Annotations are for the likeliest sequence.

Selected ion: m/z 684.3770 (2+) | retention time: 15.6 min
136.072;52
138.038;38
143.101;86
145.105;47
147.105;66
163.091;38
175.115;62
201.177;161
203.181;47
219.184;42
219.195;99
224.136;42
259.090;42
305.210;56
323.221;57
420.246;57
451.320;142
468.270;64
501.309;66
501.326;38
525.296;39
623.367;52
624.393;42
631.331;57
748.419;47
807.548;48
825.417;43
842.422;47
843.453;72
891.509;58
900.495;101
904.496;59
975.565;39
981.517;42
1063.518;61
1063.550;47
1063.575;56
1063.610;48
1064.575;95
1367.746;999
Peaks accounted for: 175.115: y(1) | 501.309: y(4) | 843.453: y(7) | 900.495: y(8) | 468.270: b(1) | 525.296: b(2) | 1367.746: prec | 136.072: imm Y | 305.210: whole tag
Interpretation: (+304.21)-YGINDNLVR
Match probability: 90%
Other contenders: none
PTMs: an iTRAQ 8-plex tag on the N-terminus; Elemental formula: C53[13C]7H98N17[15N]O18; Residues whose order the peaks leave open: I3-D5, N6-V8

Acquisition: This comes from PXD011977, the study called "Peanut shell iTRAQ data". Source organism: Arachis hypogaea. Digested with trypsin. The data come from TripleTOF 5600.